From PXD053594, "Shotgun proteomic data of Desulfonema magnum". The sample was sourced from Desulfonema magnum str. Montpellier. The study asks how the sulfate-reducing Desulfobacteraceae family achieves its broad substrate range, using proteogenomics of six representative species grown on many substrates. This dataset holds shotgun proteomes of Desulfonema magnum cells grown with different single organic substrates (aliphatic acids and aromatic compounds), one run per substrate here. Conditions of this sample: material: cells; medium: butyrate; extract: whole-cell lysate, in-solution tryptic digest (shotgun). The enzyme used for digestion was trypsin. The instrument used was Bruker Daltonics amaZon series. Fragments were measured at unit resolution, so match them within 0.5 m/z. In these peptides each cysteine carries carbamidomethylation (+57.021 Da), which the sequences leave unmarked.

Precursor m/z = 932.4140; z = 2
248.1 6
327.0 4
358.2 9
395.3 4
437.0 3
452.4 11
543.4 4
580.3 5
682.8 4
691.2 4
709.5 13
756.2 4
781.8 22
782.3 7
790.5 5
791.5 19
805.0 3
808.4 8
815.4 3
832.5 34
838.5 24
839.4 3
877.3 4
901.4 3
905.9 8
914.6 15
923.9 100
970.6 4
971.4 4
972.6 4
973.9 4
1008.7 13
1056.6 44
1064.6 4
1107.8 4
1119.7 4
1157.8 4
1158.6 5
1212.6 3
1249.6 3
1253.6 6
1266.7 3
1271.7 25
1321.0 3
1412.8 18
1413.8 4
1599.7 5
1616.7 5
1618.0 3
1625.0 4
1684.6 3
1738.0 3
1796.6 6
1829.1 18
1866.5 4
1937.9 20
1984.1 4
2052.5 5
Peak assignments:
- y2+, 248.1
- y3+, 395.3
- y4+, 452.4
- y5+, 580.3
- y6+, 709.5
- y7+, 838.5
- y9+, 1056.6
- y11+, 1271.7
- y13++, 781.8
- y14++, 832.5
- b7+, 808.4
- b12+, 1412.8
- b14+, 1616.7
- y11-H2O+, 1253.6
- b7-H2O+, 790.5
- b7-NH3+, 791.5
- b8-H2O+, 877.3
- b9-H2O+, 1008.7
- b11-H2O+, 1266.7
- b14-NH3+, 1599.7
- parent-H2O++, 923.9
- y7+ M+1, 839.4
- b12+ M+1, 1413.8
Plausible peptides: {"SLTYQNTSMEEQGFTK": 0.99}
Modified residues: none
Theoretical neutral mass: 1862.8356 Da
Mass error: -11.9 ppm
Protein's organism: Desulfonema magnum